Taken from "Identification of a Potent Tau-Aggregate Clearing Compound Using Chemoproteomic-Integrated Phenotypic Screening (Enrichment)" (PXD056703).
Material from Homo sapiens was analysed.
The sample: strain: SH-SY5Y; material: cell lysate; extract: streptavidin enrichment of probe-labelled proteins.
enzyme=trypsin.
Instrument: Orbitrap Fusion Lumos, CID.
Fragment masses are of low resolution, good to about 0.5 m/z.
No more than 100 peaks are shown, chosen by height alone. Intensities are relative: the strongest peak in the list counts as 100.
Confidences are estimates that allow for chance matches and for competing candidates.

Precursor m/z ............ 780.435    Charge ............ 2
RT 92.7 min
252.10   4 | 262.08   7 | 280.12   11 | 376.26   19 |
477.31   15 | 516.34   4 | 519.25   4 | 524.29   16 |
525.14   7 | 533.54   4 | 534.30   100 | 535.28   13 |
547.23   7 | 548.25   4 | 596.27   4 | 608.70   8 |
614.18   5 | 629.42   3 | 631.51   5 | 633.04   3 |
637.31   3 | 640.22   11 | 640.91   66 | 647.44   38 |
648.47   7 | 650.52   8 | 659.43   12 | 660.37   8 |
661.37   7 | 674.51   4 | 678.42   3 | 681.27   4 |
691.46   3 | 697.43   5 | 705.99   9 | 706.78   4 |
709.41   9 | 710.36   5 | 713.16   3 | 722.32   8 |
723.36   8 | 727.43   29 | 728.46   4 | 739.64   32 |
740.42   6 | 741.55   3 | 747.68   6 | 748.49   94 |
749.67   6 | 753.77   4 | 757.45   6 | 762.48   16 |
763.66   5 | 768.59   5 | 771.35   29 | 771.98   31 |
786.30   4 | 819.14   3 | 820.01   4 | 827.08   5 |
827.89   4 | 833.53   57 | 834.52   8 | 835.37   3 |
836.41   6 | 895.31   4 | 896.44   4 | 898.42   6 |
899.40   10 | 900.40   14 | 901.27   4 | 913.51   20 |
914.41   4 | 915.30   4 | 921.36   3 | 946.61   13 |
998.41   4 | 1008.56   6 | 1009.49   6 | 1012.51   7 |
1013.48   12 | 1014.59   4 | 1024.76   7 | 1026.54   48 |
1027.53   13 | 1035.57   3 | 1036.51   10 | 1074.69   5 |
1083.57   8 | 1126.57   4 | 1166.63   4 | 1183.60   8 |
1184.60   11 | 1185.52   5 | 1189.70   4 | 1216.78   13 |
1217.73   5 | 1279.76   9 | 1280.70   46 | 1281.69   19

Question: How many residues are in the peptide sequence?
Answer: Residue count: 11.

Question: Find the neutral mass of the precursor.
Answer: M = (m/z − 1.00728) × 2 = 1558.855 Da.

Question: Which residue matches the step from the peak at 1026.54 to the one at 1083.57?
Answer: The distance between the peaks is 57.03, which fits the residue mass of glycine (G), 57.02.

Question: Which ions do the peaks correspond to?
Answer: 376.26 is y1 +K(tmt); 477.31 is y2 +T; 534.30 is y3 +G; 647.44 is y4 +I; 833.53 is y5 +W; 946.61 is y6 +L; 1074.69 is y7 +Q; 1189.70 is y8 +D; 659.43 is y9^2+ +Q; 727.43 is b6; 913.51 is b7 +W; 1026.54 is b8 +I; 1083.57 is b9 +G; 1184.60 is b10 +T; 516.34 is y3-18; 629.42 is y4-18; 596.27 is b5-18; 709.41 is b6-18; 1008.56 is b8-18; 1009.49 is b8-17; 1166.63 is b10-18; 771.35 is precursor-18^2+; 535.28 is y3 isotope; 648.47 is y4 isotope; 728.46 is b6 isotope; 834.52 is y5 isotope; 914.41 is b7 isotope; 1027.53 is b8 isotope; 1185.52 is b10 isotope

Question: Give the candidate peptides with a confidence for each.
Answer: LEQDQLWIGTK(tmt)
Confidence: confident, 99%